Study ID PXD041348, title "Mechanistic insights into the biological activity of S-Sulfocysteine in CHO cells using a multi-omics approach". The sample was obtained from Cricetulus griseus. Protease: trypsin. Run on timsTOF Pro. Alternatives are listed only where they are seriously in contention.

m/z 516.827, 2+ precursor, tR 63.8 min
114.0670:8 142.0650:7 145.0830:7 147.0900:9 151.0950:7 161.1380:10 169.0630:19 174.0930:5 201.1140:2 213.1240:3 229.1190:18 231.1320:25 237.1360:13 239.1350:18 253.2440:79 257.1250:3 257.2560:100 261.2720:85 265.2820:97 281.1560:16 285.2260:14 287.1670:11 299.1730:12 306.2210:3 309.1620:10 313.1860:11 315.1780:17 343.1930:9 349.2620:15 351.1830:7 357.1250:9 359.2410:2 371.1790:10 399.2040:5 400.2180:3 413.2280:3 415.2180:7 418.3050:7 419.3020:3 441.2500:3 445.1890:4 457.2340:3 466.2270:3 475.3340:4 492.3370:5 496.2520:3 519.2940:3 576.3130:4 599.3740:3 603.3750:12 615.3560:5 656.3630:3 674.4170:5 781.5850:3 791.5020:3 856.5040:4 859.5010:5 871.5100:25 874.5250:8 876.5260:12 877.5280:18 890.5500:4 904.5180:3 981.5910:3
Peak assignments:
  603.3750 b(3)+
  418.3050 b(1)+
  615.3560 y(6)+
  674.4170 b(4)+
  359.2410 y(3)+
Likeliest peptide: [TMTpro]-IGQAIAR - 80% or anything else - 20%
Precursor neutral mass: 1031.639 Da